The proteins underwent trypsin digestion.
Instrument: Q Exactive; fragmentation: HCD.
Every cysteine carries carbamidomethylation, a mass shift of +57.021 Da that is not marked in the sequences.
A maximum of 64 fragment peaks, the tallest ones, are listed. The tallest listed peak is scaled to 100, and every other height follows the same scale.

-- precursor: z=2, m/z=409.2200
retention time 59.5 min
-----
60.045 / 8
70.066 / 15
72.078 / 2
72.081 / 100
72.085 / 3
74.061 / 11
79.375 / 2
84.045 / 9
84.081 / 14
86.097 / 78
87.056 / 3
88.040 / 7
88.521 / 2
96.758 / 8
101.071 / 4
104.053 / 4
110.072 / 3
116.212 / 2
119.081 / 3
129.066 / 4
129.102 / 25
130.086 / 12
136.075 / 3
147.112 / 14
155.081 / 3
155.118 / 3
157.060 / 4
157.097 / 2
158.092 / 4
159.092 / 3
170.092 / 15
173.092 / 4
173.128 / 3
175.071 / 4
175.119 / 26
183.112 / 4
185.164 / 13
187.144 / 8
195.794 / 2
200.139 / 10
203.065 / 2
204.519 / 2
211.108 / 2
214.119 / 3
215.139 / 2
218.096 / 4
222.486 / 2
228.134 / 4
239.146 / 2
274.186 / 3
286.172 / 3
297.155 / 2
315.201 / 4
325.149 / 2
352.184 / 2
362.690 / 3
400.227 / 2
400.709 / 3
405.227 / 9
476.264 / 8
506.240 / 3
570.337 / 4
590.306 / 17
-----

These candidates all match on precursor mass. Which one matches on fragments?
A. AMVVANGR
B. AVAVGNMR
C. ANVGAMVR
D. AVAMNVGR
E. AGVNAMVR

Answer: E (AGVNAMVR). The counts of b and y ions that match are 1 for A, 1 for B, 4 for C, 1 for D and 7 for E.

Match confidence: 99%
Annotated peaks: 72.081 -> imm(V); 87.056 -> imm(N); 101.071 -> a2; 104.053 -> imm(M); 129.066 -> b2; 158.092 -> y1-NH3; 175.119 -> y1; 200.139 -> a3; 228.134 -> b3; 274.186 -> y2; 325.149 -> b4-NH3; 400.709 -> parent-NH3^2; 405.227 -> y3; 476.264 -> y4; 590.306 -> y5